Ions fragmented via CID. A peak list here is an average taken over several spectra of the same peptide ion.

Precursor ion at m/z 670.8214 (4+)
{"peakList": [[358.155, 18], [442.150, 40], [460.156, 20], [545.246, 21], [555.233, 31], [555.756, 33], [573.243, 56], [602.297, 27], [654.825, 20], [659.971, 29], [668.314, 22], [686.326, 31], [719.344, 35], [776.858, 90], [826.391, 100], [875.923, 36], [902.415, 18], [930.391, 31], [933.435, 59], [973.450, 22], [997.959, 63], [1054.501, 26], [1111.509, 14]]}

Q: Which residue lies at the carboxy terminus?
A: Lysine, symbol K.

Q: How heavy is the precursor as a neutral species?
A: In daltons, 2679.256, from (m/z − 1.00728) × 4.

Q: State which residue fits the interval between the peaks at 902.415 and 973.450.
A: Delta = 71.035; match: alanine (A) (residue mass 71.037).

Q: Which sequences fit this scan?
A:
1. EQSDLIEDVVDEVVHAYHHGFNK, 0.99

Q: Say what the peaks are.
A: internal IED at 358.155 | b4-H2O at 442.150 | b4 at 460.156 | a5 at 545.246 | b5-H2O at 555.233 | y9 2+ at 555.756 | b5 at 573.243 | y5 at 602.297 | y11 2+ at 654.825 | b6-H2O at 668.314 | b6 at 686.326 | y12 2+ at 719.344 | y13 2+ at 776.858 | y14 2+ at 826.391 | y15 2+ at 875.923 | y7 at 902.415 | b8 at 930.391 | y16 2+ at 933.435 | y8 at 973.450 | y17 2+ at 997.959 | y18 2+ at 1054.501 | b10-NH3 at 1111.509

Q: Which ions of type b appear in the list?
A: b4, b5, b6 and b8.